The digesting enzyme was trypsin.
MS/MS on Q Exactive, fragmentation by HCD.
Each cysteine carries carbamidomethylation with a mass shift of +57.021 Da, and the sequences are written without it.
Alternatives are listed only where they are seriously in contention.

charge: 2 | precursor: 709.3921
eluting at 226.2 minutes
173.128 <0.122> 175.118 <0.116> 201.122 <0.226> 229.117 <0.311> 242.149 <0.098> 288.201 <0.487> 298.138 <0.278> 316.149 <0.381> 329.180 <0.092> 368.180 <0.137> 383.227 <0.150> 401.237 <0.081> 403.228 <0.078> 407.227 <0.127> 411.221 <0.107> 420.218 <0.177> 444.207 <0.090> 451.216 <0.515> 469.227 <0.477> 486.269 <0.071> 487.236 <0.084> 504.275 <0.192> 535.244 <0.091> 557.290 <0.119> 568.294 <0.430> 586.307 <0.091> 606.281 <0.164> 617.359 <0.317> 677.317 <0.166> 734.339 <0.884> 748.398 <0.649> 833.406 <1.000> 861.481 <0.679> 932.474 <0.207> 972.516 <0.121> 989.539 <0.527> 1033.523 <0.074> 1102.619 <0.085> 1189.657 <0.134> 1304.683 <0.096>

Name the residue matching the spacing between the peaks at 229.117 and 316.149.
Gap of 87.032 observed, consistent with residue mass 87.032 for serine (S).

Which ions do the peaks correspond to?
175.118 -> y1 +R; 288.201 -> y2 +L; 403.228 -> y3 +D; 504.275 -> y4 +T; 617.359 -> y5 +L; 748.398 -> y6 +M; 861.481 -> y7 +L; 989.539 -> y8 +Q; 1102.619 -> y9 +L; 1189.657 -> y10 +S; 1304.683 -> y11 +D; 229.117 -> b2 +ID; 316.149 -> b3 +S; 557.290 -> b5 +LQ; 486.269 -> y4-18; 972.516 -> y8-17; 298.138 -> b3-18; 411.221 -> b4-18; 201.122 -> a2; 242.149 -> int(LQ); 329.180 -> int(SLQ); 444.207 -> int(DSLQ)

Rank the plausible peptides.
1. IDSLQLMLTDLR (high)

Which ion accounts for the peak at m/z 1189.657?
You are looking at y10 at m/z 1189.657, which corresponds to the last 10 residues (SLQLMLTDLR), charge 1+.

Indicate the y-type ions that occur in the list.
y1, y2, y3, y4, y5, y6, y7, y8, y9, y10 and y11.

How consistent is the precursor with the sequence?
Referenced to the computed m/z of 709.3896, the error is +3.5 ppm.

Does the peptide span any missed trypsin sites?
None were missed.